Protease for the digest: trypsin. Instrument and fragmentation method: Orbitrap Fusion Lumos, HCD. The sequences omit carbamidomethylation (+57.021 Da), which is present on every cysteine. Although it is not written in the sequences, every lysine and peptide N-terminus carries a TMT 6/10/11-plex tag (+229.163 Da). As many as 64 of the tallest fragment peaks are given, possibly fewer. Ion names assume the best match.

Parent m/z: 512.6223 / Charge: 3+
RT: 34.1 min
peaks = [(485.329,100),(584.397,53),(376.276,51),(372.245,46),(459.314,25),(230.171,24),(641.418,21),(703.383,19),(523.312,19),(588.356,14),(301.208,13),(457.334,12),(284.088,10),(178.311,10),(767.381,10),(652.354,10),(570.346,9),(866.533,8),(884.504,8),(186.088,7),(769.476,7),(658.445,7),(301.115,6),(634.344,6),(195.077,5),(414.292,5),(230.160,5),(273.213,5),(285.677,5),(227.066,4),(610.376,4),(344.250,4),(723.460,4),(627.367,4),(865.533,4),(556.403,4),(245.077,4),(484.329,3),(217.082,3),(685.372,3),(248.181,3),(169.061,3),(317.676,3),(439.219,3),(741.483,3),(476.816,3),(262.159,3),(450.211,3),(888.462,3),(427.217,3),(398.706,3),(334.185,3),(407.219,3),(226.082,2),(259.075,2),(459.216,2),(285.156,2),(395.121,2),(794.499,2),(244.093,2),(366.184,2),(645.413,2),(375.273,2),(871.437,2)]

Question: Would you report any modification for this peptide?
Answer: Yes, record oxidation on M9.

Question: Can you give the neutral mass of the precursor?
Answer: Computed: 1534.845 Da. Method: (m/z − 1.00728) × 3.

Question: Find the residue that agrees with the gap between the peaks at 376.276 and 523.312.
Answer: They sit 147.036 apart, and that matches methionine (M) with oxidation (residue mass 147.035).

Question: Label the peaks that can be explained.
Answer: 376.276 is y1, 523.312 is y2, 262.159 is y2++, 652.354 is y3, 767.381 is y4, 301.208 is b1, 372.245 is b2, 485.329 is b3, 584.397 is b4, 641.418 is b5, 769.476 is b6, 884.504 is b7, 459.314 is y2-CH4SO, 230.160 is y2-CH4SO++, 588.356 is y3-CH4SO, 634.344 is y3-H2O, 317.676 is y3-H2O++, 703.383 is y4-CH4SO, 439.219 is y5-H2O++, 888.462 is y6-CH4SO, 273.213 is a1, 344.250 is a2, 457.334 is a3, 556.403 is a4, 741.483 is a6, 186.088 is int(GQ), 217.082 is int(DE-CO), 227.066 is int(DE-H2O), 244.093 is int(QD), 245.077 is int(DE), 285.156 is int(VGQ), 301.115 is int(GQD), 230.171 is intact tag

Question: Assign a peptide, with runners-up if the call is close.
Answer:
* AAIVGQDEM(ox)K (99%)

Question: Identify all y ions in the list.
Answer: y1, y2, y3 and y4.